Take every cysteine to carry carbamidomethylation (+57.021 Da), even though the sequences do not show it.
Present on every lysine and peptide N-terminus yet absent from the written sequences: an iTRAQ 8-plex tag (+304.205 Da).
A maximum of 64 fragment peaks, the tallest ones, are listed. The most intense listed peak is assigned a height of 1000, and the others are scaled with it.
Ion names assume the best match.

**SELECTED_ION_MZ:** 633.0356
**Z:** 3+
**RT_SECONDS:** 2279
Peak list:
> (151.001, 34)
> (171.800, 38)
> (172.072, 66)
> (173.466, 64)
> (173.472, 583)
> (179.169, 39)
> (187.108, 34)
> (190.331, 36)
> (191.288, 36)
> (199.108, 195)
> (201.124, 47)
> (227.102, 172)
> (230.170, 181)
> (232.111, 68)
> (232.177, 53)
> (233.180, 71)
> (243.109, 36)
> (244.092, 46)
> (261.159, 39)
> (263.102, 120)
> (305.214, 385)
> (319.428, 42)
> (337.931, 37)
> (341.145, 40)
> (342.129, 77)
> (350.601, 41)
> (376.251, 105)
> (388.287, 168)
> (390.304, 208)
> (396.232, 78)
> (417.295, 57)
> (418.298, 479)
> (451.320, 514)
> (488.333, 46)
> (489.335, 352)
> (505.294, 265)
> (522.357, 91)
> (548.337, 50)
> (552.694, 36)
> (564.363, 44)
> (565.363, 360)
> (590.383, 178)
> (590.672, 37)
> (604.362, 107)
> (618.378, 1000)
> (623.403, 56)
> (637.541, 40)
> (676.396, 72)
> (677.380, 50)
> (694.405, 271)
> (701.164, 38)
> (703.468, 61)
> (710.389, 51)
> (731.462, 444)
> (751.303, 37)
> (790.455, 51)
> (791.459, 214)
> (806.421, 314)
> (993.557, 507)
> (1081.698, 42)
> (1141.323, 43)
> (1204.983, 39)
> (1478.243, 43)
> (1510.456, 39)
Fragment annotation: 199.108 int PE-CO; 227.102 int PE; 244.092 int EN; 261.159 int LF; 263.102 int FD; 305.214 cleaved tag; 341.145 int PEN; 390.304 a1; 396.232 y4++; 418.298 b1; 451.320 y1; 489.335 b2; 548.337 y2-NH3; 565.363 y2; 590.383 a3; 618.378 b3; 676.396 y3-H2O; 677.380 y3-NH3; 694.405 y3; 703.468 a4; 731.462 b4; 791.459 y4; 993.557 b6
Proposed sequence: LAELFDLPENK 99%
Mass error: +1.7 ppm
Intensity explained: 64%
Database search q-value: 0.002
Source protein: Eukaryotic translation initiation factor 3 subunit C (NIP1, P32497)
Species: Saccharomyces cerevisiae
Precursor neutral mass: 1896.085 Da

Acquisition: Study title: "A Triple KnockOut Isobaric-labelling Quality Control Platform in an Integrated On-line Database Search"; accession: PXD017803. The biological material was derived from Saccharomyces cerevisiae. Proteolytic enzyme: trypsin. The data were collected using HCD fragmentation.